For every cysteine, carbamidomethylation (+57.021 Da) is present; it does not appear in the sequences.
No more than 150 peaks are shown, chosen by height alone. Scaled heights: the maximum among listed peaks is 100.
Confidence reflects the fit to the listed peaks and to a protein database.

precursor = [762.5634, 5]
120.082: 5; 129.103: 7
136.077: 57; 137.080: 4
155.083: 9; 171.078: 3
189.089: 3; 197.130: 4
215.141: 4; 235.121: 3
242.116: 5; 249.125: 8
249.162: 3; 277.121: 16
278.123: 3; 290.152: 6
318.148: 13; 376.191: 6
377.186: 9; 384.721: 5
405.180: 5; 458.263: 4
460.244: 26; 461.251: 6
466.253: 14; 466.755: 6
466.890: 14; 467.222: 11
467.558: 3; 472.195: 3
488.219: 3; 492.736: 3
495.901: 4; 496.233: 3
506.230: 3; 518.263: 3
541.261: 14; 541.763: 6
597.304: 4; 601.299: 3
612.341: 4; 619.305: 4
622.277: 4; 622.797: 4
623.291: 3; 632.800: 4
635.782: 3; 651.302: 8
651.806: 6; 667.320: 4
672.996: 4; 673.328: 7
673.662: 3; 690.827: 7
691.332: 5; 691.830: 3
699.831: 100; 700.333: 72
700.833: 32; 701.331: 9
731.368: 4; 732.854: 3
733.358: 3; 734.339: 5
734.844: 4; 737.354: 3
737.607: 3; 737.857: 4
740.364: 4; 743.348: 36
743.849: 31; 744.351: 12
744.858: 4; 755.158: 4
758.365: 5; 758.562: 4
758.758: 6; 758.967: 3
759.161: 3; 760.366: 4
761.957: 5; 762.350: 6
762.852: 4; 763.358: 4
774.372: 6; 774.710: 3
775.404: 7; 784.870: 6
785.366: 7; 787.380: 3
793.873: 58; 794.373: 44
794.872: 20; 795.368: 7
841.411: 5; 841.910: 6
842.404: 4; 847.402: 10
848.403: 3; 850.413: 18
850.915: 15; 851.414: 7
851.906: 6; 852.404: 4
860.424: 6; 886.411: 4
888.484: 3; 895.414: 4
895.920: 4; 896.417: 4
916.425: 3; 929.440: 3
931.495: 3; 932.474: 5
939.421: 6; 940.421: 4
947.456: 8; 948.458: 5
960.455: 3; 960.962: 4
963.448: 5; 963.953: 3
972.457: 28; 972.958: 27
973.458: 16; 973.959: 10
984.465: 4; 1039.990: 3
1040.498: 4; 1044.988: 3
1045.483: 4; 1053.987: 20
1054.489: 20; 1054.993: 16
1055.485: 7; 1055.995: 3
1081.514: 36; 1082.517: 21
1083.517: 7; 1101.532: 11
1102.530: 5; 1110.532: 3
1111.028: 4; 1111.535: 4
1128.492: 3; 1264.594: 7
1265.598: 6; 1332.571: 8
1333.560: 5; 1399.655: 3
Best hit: GAFRNDKCGDTIKIESPGYLTSPGYPHSYHPSEK
Match probability: 0.90
Intensity explained: 64%; Protein match: Neuropilin-1 (NRP1, O14786); Taxon: Homo sapiens; Residues the ladder does not order: G1-S16, G18-Y19, P31-K34
Ion assignments: 120.082 = imm. F; 129.103 = y1-H2O+; 136.077 = imm. Y; 137.080 = imm. Y isotope; 155.083 = internal-PG; 171.078 = internal-TS-H2O; 189.089 = internal-TS; 197.130 = internal-TI-H2O; 215.141 = internal-TI; 235.121 = internal-PH; 242.116 = internal-SPG; 290.152 = y5-H2O++; 318.148 = internal-PGY; 405.180 = internal-SPGY; 458.263 = internal-DTIK; 460.244 = y4+; 461.251 = y4+ isotope; 466.890 = y12+++; 467.222 = y12+++ isotope; 467.558 = y12+++ 2nd isotope; 492.736 = y8++; 495.901 = y13+++; 496.233 = y13+++ isotope; 541.261 = y9++; 541.763 = y9++ isotope; 597.304 = y5+; 622.277 = internal-PHSYH; 622.797 = y10++; 651.302 = y11++; 651.806 = y11++ isotope; 672.996 = y18+++; 673.328 = y18+++ isotope; 673.662 = y18+++ 2nd isotope; 690.827 = y12-H2O++; 691.332 = y12-H2O++ isotope; 691.830 = y12-H2O++ 2nd isotope; 699.831 = y12++; 700.333 = y12++ isotope; 700.833 = y12++ 2nd isotope; 701.331 = y12++ 3rd isotope; 734.339 = y13-H2O++; 734.844 = y13-H2O++ isotope; 743.348 = y13++; 743.849 = y13++ isotope; 744.351 = y13++ 2nd isotope; 744.858 = y13++ 3rd isotope; 758.967 = p-H2O^5; 759.161 = p-NH3^5; 760.366 = y6+; 784.870 = y14-H2O++; 785.366 = y14-NH3++; 793.873 = y14++; 794.373 = y14++ isotope; 794.872 = y14++ 2nd isotope; 795.368 = y14++ 3rd isotope; 841.411 = y15-H2O++; 841.910 = y15-H2O++ isotope; 847.402 = y7+; 848.403 = y7+ isotope; 850.413 = y15++; 850.915 = y15++ isotope; 851.414 = y15++ 2nd isotope; 960.455 = y17++; 960.962 = y17++ isotope; 984.465 = y8+; 1081.514 = y9+; 1082.517 = y9+ isotope; 1083.517 = y9+ 2nd isotope

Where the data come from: The sample is from Homo sapiens. Fragmentation was carried out by HCD.